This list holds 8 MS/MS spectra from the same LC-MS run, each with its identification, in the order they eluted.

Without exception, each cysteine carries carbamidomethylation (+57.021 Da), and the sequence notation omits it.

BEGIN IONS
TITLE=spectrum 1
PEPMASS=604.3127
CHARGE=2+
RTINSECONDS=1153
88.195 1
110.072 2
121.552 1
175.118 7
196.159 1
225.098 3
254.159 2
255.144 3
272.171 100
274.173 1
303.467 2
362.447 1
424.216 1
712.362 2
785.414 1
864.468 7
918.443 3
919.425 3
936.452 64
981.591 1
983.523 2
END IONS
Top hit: HSPETLRDPR
Confidence in the match: 0.90
Modified residues: none; Error: +0.3 ppm; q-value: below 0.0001; Neutral mass: 1206.611 Da
Peak identities: 175.118 [y1], 272.171 [y2], 983.523 [y8], 225.098 [b2], 936.452 [b8], 254.159 [y2-H2O], 255.144 [y2-NH3], 918.443 [b8-H2O], 919.425 [b8-NH3], 712.362 [int(PETLRD)], 110.072 [imm H]

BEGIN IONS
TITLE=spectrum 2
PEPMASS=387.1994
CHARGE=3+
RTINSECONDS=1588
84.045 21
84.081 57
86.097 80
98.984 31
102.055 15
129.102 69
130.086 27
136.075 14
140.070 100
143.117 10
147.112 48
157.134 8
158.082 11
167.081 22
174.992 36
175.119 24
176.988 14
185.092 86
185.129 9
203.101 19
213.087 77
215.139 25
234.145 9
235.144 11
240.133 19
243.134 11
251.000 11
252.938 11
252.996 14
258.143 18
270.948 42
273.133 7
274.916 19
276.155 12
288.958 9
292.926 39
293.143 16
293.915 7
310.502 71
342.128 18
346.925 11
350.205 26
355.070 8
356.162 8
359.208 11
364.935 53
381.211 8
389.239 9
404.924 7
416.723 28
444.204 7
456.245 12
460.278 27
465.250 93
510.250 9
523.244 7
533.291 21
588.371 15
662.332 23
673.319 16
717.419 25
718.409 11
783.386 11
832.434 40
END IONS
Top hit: ETPDEKALEK
Confidence in the match: 0.99
Modified residues: none; Error: -0.4 ppm; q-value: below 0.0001; Neutral mass: 1158.576 Da
Peak identities: 147.112 [y1], 276.155 [y2], 389.239 [y3], 460.278 [y4], 588.371 [y5], 717.419 [y6], 359.208 [y6 2+], 832.434 [y7], 416.723 [y7 2+], 465.250 [y8 2+], 310.502 [y8 3+], 129.102 [y1-H2O], 130.086 [y1-NH3], 258.143 [y2-H2O], 350.205 [y6-H2O 2+], 456.245 [y8-H2O 2+], 213.087 [b2-H2O], 102.055 [a1], 203.101 [a2], 342.128 [int(PDE)], 84.045 [imm E-H2O], 84.081 [imm K-NH3], 86.097 [imm L/I]

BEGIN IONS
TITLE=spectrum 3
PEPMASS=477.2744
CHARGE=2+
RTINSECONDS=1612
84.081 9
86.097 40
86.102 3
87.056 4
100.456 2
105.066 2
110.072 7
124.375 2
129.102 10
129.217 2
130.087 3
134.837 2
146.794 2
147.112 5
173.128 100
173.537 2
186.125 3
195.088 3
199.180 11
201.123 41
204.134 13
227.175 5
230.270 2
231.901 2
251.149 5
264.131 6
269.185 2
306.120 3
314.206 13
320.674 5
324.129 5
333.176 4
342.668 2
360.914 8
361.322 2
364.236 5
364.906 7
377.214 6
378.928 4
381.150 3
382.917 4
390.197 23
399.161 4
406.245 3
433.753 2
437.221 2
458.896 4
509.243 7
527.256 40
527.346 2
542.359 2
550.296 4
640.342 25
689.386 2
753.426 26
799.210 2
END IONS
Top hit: SIIIHGEGK
Confidence in the match: 0.99
Modified residues: none; Error: +0.1 ppm; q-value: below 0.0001; Neutral mass: 952.534 Da
Peak identities: 147.112 [y1], 204.134 [y2], 333.176 [y3], 390.197 [y4], 527.256 [y5], 264.131 [y5 2+], 640.342 [y6], 320.674 [y6 2+], 753.426 [y7], 377.214 [y7 2+], 433.753 [y8 2+], 201.123 [b2], 314.206 [b3], 129.102 [y1-H2O], 130.087 [y1-NH3], 186.125 [y2-H2O], 509.243 [y5-H2O], 173.128 [a2], 195.088 [int(HG)], 199.180 [int(II-CO)], 227.175 [int(II)], 251.149 [int(IH)], 306.120 [int(HGE-H2O)], 324.129 [int(HGE)], 364.236 [int(IIH)], 381.150 [int(HGEG)], 84.081 [imm K-NH3], 86.097 [imm L/I], 110.072 [imm H]

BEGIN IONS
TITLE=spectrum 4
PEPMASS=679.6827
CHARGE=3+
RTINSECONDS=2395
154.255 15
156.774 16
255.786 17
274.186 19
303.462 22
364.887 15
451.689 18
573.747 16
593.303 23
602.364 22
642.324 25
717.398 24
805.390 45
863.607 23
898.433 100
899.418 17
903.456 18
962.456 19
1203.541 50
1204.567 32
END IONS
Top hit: LKADGVHIGQDDADAKEVR
Confidence in the match: 0.90
Modified residues: none; Error: -1.2 ppm; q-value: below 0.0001; Neutral mass: 2036.026 Da
Peak identities: 274.186 [y2], 602.364 [y5], 717.398 [y6], 903.456 [y8], 1203.541 [y11], 805.390 [y15 2+], 898.433 [y17 2+]

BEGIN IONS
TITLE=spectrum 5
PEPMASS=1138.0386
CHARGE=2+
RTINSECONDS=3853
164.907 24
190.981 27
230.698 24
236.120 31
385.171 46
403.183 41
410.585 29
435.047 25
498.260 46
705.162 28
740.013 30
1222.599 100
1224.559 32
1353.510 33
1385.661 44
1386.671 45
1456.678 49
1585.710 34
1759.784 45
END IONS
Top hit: ATETISSEAYGQDDVKNTAFK
Confidence in the match: 0.90
Modified residues: none; Error: -1.1 ppm; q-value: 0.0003; Neutral mass: 2274.063 Da
Peak identities: 1222.599 [y11], 1385.661 [y12], 1456.678 [y13], 1585.710 [y14], 1759.784 [y16], 403.183 [b4], 385.171 [b4-H2O], 498.260 [b5-H2O], 1386.671 [y12 M+1]

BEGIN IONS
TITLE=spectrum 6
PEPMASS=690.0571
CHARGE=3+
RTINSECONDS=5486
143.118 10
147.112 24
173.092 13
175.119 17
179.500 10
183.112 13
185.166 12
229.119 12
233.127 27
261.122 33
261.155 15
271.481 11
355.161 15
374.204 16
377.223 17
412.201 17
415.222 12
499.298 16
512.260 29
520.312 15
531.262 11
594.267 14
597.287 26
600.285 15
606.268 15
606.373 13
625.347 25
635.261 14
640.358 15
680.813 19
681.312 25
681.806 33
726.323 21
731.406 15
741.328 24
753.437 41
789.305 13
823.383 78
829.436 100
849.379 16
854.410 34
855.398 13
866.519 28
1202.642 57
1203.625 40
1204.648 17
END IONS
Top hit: IKGGFIHIPYIPEQTLNK
Confidence in the match: 0.90
Modified residues: none; Error: -1.1 ppm; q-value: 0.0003; Neutral mass: 2067.149 Da
Peak identities: 147.112 [y1], 261.155 [y2], 829.436 [y7], 415.222 [y7 2+], 1202.642 [y10], 753.437 [b7], 377.223 [b7 2+], 866.519 [b8], 355.161 [int(PEQ)], 374.204 [int(IPY)]

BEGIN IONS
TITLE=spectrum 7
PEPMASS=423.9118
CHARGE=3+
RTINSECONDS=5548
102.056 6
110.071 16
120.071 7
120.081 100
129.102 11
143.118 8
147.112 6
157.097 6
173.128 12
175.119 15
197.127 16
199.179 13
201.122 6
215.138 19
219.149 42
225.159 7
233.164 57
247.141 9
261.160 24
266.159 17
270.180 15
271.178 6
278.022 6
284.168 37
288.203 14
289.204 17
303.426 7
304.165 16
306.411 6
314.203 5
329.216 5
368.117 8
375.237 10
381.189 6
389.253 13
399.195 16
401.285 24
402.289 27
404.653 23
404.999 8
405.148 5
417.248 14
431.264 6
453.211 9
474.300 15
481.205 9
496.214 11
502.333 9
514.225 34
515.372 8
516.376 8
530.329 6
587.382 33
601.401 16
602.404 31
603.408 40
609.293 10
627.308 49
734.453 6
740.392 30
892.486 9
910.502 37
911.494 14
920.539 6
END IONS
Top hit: IFVGLIIDDHK
Confidence in the match: 0.99
Modified residues: none; Error: +0.5 ppm; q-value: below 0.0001; Neutral mass: 1268.714 Da
Peak identities: 147.112 [y1], 284.168 [y2], 399.195 [y3], 514.225 [y4], 627.308 [y5], 740.392 [y6], 910.502 [y8], 261.160 [b2], 417.248 [b4], 530.329 [b5], 129.102 [y1-H2O], 266.159 [y2-H2O], 381.189 [y3-H2O], 496.214 [y4-H2O], 609.293 [y5-H2O], 892.486 [y8-H2O], 233.164 [a2], 389.253 [a4], 502.333 [a5], 157.097 [int(VG)], 270.180 [int(VGL)], 304.165 [int(FVG)], 368.117 [int(DDH)], 481.205 [int(IDDH)], 110.071 [imm H], 120.081 [imm F]

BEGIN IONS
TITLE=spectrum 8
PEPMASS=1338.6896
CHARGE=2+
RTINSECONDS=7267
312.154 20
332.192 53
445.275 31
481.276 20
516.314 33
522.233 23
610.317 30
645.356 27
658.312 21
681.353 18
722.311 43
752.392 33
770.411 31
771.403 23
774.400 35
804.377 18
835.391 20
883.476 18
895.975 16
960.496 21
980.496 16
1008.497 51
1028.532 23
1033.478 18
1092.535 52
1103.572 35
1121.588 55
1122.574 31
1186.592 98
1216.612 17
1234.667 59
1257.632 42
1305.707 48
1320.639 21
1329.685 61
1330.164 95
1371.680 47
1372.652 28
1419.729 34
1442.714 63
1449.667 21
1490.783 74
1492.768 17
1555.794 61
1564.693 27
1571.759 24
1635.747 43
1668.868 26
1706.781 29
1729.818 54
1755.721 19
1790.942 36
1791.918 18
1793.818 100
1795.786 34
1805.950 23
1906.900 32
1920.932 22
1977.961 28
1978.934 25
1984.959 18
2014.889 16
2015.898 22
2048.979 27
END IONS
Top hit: ELLDTLADHLLANAPESVEEALGQK
Confidence in the match: 0.99
Modified residues: none; Error: -0.3 ppm; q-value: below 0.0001; Neutral mass: 2675.365 Da
Peak identities: 332.192 [y3], 445.275 [y4], 516.314 [y5], 645.356 [y6], 774.400 [y7], 960.496 [y9], 1186.592 [y11], 1257.632 [y12], 1371.680 [y13], 1442.714 [y14], 1555.794 [y15], 1668.868 [y16], 1805.950 [y17], 1103.572 [y21 2+], 1008.497 [b9], 1121.588 [b10], 1234.667 [b11], 1305.707 [b12], 1419.729 [b13], 1490.783 [b14], 1329.685 [precursor-H2O 2+], 1330.164 [precursor-NH3 2+]

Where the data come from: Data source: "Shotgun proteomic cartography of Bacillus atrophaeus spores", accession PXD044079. The sample material stems from Bacillus atrophaeus ATCC 9372. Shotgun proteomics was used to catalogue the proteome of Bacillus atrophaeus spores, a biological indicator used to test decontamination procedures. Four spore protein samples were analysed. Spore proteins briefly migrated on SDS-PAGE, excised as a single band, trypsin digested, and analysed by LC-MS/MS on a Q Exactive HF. Experimental condition: strain: ATCC 9372; material: spores; extract: SDS-PAGE single band, trypsin digest. Proteins were digested with trypsin. Mass spectrometer: Q Exactive HF.